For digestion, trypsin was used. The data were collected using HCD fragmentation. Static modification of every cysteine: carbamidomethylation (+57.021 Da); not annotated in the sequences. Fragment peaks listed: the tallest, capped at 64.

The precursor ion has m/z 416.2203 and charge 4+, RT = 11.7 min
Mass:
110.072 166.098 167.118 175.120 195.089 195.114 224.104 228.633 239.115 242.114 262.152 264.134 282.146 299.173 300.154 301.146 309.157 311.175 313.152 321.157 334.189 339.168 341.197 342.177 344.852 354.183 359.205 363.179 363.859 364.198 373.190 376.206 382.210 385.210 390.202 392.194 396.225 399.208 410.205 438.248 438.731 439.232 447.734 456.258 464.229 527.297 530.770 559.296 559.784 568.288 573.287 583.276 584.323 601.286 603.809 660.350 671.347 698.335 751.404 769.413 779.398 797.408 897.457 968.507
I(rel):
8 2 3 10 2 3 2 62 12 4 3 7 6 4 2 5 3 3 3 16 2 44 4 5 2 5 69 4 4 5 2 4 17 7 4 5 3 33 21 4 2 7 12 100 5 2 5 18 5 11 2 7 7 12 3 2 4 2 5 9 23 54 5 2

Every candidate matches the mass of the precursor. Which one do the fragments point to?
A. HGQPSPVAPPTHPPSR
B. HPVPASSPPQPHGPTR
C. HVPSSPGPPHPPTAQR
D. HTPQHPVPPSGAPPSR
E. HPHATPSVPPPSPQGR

Answer D: HTPQHPVPPSGAPPSR. Matched b and y ion counts: 8 for A, 2 for B, 2 for C, 18 for D and 3 for E.

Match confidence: 99%
Assigned peaks: 110.072 [H immonium]; 167.118 [int(PP-28)]; 175.120 [y1]; 195.114 [int(PP)]; 224.104 [b4-17(2+)]; 228.633 [y4(2+)]; 239.115 [b2]; 242.114 [int(PSG)]; 262.152 [y2]; 264.134 [int(PPS-18)]; 282.146 [int(PPS)]; 301.146 [b5(2+)]; 313.152 [int(PSGA)]; 334.189 [int(HPV)]; 339.168 [int(PPSG)]; 341.197 [y3-18]; 342.177 [y3-17]; 359.205 [y3]; 363.179 [int(PQH)]; 390.202 [b7-18(2+)]; 399.208 [b7(2+)]; 410.205 [int(PPSGA)]; 438.248 [y4-18]; 438.731 [b8-18(2+)]; 439.232 [y4-17]; 447.734 [b8(2+)]; 456.258 [y4]; 464.229 [b4]; 527.297 [y5]; 530.770 [b10-18(2+)]; 568.288 [b11(2+)]; 583.276 [b5-18]; 584.323 [y6]; 601.286 [b5]; 603.809 [b12(2+)]; 671.347 [y7]; 698.335 [b6]; 769.413 [a7]; 779.398 [b7-18]; 797.408 [b7]